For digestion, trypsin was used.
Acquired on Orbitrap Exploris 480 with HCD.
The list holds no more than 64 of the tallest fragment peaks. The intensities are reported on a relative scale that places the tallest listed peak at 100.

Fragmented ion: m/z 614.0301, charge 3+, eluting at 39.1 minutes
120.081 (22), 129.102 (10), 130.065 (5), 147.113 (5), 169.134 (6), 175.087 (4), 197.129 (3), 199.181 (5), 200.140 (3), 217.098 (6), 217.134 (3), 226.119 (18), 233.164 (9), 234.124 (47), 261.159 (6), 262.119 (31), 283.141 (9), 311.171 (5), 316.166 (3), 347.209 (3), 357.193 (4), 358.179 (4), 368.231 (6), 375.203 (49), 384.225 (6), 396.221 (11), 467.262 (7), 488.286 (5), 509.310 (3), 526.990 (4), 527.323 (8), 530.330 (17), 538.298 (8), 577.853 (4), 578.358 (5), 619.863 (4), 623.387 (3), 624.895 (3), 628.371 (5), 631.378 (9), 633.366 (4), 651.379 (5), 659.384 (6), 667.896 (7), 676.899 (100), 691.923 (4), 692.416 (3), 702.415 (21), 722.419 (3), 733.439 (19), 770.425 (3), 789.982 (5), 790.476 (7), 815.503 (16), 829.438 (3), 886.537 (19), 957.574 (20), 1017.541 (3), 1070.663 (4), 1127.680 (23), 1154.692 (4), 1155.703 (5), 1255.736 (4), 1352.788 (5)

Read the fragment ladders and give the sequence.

A neutral mass of 1839.068 Da follows from the precursor at m/z 614.0301 with charge 3+.

Start at 19.018 (water plus a proton) and follow the y series from the C-terminus:
y1 147.113: +128.095 = K
y? 530.330: +383.217 = a gap, not read here
y? 631.378: +101.048 = T
y? 702.415: +71.037 = A
y? 815.503: +113.088 = L/I
y? 886.537: +71.034 = A
y? 957.574: +71.037 = A
y? 1070.663: +113.089 = L/I
y? 1127.680: +57.017 = G
y? 1255.736: +128.056 = Q
y? 1352.788: +97.052 = P
Beyond the last y ion, up to the whole peptide (MH+): 487.29 = a gap, not read here

b series, read from the N-terminus, starting from a proton (1.007):
b2 262.119: +261.112 = possibly F + N
b3 375.203: +113.084 = L/I
b4 488.286: +113.083 = L/I
b? 770.425: +282.139 = a gap, not read here

From these steps alone: <gap 261.112>LLPQGLAALAT<gap 383.217>K. I and L are not distinguished.

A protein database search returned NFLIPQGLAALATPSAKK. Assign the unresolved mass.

261.112 Da is NF, whose residues add up to 261.111.
383.217 Da is PSAK, whose residues add up to 383.217.
The whole peptide comes to 1839.062 Da, against 1839.068 measured.

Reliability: secure, 99%
Peaks accounted for:
  120.081 immonium F
  129.102 y1-H2O+
  147.113 y1+
  200.140 internal AK
  226.119 internal PQ
  233.164 internal FL-CO
  234.124 a2+
  261.159 internal FL
  262.119 b2+
  283.141 internal PQG
  347.209 a3+
  357.193 b3-H2O+
  358.179 b3-NH3+
  375.203 b3+
  384.225 internal PSAK
  396.221 internal IPQG
  467.262 internal PQGLA
  488.286 b4+
  526.990 y16+++
  527.323 y11-NH3++
  530.330 y5+
  538.298 internal PQGLAA
  619.863 y13-NH3++
  628.371 y13++
  631.378 y6+
  667.896 y14-H2O++
  676.899 y14++
  702.415 y7+
  733.439 y15++
  770.425 b7+
  789.982 y16++
  815.503 y8+
  886.537 y9+
  957.574 y10+
  1070.663 y11+
  1127.680 y12+
  1255.736 y13+
  1352.788 y14+